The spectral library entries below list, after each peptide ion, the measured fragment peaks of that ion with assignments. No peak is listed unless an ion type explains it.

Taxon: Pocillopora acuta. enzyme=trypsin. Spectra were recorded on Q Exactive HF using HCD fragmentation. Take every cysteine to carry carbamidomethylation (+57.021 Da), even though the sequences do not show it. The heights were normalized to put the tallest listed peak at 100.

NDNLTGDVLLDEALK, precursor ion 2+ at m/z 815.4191
129.102  100 y1-H2O
130.087  11 y1-NH3
147.113  22 y1
230.077  36 b2
260.197  9 y2
385.209  10 GDVL internal
575.305  12 y5
688.391  11 y6
1072.590  26 y10
1173.636  33 y11
Confidence: 99%